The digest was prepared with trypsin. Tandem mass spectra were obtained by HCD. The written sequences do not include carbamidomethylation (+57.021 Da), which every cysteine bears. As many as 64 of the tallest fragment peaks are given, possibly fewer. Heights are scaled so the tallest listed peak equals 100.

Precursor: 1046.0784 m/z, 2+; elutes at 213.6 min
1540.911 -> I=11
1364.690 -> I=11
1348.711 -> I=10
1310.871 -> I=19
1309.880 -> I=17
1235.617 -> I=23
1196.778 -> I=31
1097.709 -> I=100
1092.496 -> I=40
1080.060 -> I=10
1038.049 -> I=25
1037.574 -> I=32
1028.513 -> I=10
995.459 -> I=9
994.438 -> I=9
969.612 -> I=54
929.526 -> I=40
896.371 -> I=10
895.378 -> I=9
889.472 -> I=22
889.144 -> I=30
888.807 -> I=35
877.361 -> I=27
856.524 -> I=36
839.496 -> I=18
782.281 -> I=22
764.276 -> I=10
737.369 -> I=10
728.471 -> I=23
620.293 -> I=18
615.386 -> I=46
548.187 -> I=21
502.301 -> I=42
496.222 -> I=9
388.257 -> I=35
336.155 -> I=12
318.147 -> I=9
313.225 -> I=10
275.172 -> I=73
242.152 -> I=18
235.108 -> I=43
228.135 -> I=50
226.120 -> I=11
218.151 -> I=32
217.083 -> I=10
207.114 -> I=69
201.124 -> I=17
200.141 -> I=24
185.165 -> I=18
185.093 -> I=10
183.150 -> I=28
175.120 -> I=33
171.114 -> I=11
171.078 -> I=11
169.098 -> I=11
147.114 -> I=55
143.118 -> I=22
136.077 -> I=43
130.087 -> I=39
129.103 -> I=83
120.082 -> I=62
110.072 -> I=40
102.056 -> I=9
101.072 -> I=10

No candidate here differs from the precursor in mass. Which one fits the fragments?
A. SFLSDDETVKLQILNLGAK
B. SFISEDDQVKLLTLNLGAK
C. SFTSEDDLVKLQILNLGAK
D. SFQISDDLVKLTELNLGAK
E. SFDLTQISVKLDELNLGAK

C, i.e. SFTSEDDLVKLQILNLGAK. How many b and y ions match? 15 for A, 7 for B, 18 for C, 7 for D and 7 for E.

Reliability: almost certain
Fragment assignments: 101.072 -> immonium Q, 102.056 -> immonium E, 120.082 -> immonium F, 129.103 -> y1-H2O, 130.087 -> y1-NH3, 143.118 -> int. LG-CO, 147.114 -> y1, 171.114 -> int. LG, 200.141 -> y2-H2O, 201.124 -> y2-NH3, 207.114 -> a2, 217.083 -> int. SE, 218.151 -> y2, 228.135 -> int. LN, 235.108 -> b2, 242.152 -> int. LQ, 275.172 -> y3, 318.147 -> b3-H2O, 336.155 -> b3, 388.257 -> y4, 502.301 -> y5, 615.386 -> y6, 728.471 -> y7, 764.276 -> b7-H2O, 782.281 -> b7, 839.496 -> y8-NH3, 856.524 -> y8, 877.361 -> b8-H2O, 895.378 -> b8, 969.612 -> y9, 994.438 -> b9, 1037.574 -> p-NH3(2+), 1097.709 -> y10, 1196.778 -> y11, 1235.617 -> b11, 1309.880 -> y12